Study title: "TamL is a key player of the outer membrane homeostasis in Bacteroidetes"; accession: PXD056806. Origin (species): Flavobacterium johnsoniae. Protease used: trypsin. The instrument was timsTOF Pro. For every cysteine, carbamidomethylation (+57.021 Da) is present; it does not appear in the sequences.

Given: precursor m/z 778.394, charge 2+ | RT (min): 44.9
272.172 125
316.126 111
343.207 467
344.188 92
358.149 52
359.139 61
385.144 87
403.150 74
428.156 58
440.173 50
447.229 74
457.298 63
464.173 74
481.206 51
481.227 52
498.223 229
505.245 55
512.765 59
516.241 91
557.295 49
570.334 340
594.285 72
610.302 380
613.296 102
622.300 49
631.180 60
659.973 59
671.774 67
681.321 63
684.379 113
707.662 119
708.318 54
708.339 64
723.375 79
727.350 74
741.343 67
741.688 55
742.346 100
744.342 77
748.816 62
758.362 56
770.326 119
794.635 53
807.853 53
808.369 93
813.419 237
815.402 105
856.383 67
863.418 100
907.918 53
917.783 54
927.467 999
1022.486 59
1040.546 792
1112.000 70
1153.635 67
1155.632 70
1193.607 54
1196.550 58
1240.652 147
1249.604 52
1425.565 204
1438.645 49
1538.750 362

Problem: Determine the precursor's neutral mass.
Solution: Mass (neutral) 1554.773 Da, computed as (m/z − 1.00728) × 2.

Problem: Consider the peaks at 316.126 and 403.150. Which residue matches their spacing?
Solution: Spacing 87.024 -> serine (S), residue mass 87.032.

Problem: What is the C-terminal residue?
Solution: Arginine, R.

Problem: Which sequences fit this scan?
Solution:
1) SNNSLLNENNIAPR (prob. 99%)

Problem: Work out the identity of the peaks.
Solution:
| m/z | ion |
|---|---|
| 272.172 | y2 |
| 316.126 | b3 |
| 343.207 | y3 |
| 385.144 | b4-18 |
| 403.150 | b4 |
| 498.223 | b5-18 |
| 516.241 | b5 |
| 570.334 | y5 |
| 684.379 | y6 |
| 813.419 | y7 |
| 927.467 | y8 |
| 1040.546 | y9 |
| 1153.635 | y10 |
| 1196.550 | b11-17 |
| 1240.652 | y11 |